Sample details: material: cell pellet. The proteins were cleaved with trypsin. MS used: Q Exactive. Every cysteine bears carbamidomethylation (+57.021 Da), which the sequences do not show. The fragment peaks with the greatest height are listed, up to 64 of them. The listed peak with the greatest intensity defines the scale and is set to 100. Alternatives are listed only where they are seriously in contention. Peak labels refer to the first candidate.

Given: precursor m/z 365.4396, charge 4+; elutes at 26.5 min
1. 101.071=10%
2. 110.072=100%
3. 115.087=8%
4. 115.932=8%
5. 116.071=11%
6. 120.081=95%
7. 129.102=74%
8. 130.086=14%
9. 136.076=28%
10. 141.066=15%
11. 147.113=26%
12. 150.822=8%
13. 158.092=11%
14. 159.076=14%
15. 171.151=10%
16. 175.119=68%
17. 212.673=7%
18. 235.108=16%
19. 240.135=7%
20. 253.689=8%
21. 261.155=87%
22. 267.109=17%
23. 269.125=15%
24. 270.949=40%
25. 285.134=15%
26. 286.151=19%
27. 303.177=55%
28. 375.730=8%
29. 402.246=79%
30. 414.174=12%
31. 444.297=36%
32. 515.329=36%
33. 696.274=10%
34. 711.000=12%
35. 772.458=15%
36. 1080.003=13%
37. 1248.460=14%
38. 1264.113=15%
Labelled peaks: 101.071 immonium Q; 110.072 immonium H; 120.081 immonium F; 141.066 b2-H2O; 158.092 y1-NH3; 159.076 b2; 175.119 y1; 267.109 internal-HE; 285.134 internal-FH; 286.151 y2-NH3; 303.177 y2; 402.246 y3; 414.174 internal-FHE; 515.329 y4
Sequences that fit:
#1 SADFHEKEIVQR (0.99)
Formula: C63H99N19O21
Monoisotopic mass: 1457.7263 Da
Error: +2.1 ppm
Intensity explained: 53%
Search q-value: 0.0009
Protein match: Motility protein A (motA, Q56331)
Residues: 68-79
Neutral mass: 1457.729 Da